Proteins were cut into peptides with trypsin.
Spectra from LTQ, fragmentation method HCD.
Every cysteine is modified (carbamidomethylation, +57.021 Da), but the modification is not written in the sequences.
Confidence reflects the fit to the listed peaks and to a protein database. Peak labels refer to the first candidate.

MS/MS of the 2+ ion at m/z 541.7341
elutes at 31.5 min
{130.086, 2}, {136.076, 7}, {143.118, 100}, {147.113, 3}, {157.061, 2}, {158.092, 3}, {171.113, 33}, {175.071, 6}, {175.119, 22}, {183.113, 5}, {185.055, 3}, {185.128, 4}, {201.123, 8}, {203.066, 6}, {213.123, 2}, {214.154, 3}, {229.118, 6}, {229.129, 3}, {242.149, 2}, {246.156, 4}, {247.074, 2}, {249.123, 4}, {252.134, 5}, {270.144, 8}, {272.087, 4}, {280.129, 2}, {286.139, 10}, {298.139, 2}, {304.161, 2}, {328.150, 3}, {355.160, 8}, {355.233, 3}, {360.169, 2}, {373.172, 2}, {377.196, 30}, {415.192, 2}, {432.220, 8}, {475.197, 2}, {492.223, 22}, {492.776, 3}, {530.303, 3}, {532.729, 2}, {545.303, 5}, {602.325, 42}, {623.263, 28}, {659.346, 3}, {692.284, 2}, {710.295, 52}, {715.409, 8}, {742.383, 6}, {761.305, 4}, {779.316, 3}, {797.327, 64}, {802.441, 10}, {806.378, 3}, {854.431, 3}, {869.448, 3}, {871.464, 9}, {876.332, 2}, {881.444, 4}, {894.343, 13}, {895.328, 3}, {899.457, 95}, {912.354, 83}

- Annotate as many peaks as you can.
  175.119 = y1 +R | 246.156 = y2 +A | 377.196 = y3 +M | 492.223 = y4 +D | 623.263 = y5 +M | 710.295 = y6 +S | 797.327 = y7 +S | 912.354 = y8 +N(+0.98) | 171.113 = b2 +GL | 286.139 = b3 +N(+0.98) | 373.172 = b4 +S | 158.092 = y1-NH3 | 229.129 = y2-NH3 | 360.169 = y3-NH3 | 475.197 = y4-NH3 | 692.284 = y6-H2O | 779.316 = y7-H2O | 894.343 = y8-H2O | 895.328 = y8-NH3 | 355.160 = b4-H2O | 143.118 = a2 | 532.729 = precursor-H2O++ | 157.061 = int SS-H2O | 175.071 = int SS | 185.055 = int N(+0.98)S-H2O | 201.123 = int LN(+0.98)-CO | 203.066 = int N(+0.98)S | 229.118 = int LN(+0.98) | 247.074 = int MD

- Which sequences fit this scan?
  1) GLN(+0.98)SSMDMAR: 99%

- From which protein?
  Ras/Rap GTPase-activating protein SynGAP (Syngap1, F6SEU4), residues 776 to 785.